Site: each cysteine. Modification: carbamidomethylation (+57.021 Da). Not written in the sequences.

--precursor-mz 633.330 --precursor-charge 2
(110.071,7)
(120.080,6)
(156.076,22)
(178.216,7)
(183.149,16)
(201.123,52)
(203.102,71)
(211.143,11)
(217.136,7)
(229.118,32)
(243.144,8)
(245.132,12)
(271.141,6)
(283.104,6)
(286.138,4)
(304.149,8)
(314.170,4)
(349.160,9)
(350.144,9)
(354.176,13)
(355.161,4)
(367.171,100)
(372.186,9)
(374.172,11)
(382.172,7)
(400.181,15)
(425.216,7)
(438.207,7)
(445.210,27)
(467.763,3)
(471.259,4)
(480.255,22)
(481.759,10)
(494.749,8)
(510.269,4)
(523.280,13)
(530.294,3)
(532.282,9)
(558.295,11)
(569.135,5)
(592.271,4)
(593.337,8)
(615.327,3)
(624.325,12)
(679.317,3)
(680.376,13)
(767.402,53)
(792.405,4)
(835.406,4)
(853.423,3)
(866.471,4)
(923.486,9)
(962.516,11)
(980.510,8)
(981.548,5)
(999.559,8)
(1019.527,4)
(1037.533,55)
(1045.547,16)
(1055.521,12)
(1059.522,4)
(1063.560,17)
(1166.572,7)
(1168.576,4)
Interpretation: VEGGGVSSLLPNH
Chance of being right: 0.99
Modified residues: none
Theoretical neutral mass: 1264.6412 Da
Bond coverage: 11 of 12
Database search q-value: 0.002
Neutral mass: 1264.645 Da
Cleavage: one end was not made by the enzyme
Ion assignments:
156.076,y_1 +H
367.171,y_3 +PN
480.255,y_4 +L
593.337,y_5 +L
680.376,y_6 +S
767.402,y_7 +S
866.471,y_8 +V
923.486,y_9 +G
980.510,y_10 +G
1037.533,y_11 +G
1166.572,y_12 +E
229.118,b_2 +VE
286.138,b_3 +G
400.181,b_5 +GG
349.160,y_3-H2O
350.144,y_3-NH3
481.759,y_10-H2O^2+
1019.527,y_11-H2O
510.269,y_11-H2O^2+
382.172,b_5-H2O
201.123,a_2
372.186,a_5
624.325,parent-H2O^2+
183.149,internal LP-CO
211.143,internal LP
271.141,internal GGGV
110.071,imm(H)

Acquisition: The sample: run type: standard; material: synthetic tryptic peptide pool. Peptides were fragmented with HCD and the spectra were recorded on Orbitrap Fusion ETD. Source: synthetic peptides.